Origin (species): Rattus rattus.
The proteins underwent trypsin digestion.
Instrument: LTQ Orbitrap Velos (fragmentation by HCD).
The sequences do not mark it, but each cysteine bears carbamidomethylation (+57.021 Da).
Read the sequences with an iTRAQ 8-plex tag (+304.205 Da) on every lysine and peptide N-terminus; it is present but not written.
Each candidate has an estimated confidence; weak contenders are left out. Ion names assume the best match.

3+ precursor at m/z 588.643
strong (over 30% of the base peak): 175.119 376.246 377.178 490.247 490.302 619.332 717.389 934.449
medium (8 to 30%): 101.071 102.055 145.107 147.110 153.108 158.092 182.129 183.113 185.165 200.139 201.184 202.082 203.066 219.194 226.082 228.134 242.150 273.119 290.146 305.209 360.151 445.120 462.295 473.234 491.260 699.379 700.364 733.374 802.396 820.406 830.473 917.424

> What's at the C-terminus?
R = arginine.

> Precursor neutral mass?
In daltons, 1762.907, from (m/z − 1.00728) × 3.

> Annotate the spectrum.
175.119	y1
376.246	b1
717.389	y6
619.332	b3
934.449	b6
377.178	y3
700.364	y6-NH3
733.374	b4
360.151	y3-NH3
200.139	internal-NI-CO
158.092	y1-NH3
273.119	y2-NH3
917.424	b6-NH3
202.082	internal-NS
228.134	internal-NI
830.473	y7
699.379	y6-H2O
102.055	Imm-E
473.234	y4-NH3
305.209	whole tag
820.406	b5
802.396	b5-H2O
242.150	internal-IQ
101.071	Imm-Q
290.146	y2
462.295	a2
203.066	internal-SD

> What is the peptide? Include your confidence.
ANENSNIQVLSDR, probability 99%